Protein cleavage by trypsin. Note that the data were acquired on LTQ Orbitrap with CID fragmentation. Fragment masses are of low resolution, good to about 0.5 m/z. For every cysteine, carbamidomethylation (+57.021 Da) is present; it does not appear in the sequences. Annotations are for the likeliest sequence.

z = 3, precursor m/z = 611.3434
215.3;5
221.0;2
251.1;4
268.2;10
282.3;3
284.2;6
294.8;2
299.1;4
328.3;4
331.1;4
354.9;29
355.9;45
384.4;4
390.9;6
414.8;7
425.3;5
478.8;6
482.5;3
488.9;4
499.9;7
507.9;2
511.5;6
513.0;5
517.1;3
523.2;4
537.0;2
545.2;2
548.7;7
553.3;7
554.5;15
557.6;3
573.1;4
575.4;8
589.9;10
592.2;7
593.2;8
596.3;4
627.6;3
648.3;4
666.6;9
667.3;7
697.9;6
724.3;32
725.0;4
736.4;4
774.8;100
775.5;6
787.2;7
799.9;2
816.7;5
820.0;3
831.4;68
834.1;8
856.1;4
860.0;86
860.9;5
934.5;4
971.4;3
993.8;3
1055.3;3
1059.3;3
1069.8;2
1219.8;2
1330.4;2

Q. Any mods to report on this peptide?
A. No modification to report.

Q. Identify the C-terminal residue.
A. The residue is lysine (K).

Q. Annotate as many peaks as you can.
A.
284.2 b3
488.9 y8^2
553.3 y9^2
724.3 y12^2
774.8 y13^2
831.4 y14^2
860.0 y15^2
1219.8 y10

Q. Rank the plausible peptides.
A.
1. LGITDINEFVDILNKK (confidence 99%)

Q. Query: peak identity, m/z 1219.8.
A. mz=1219.8; ion=y10; description=the last 10 residues (NEFVDILNKK), charge 1+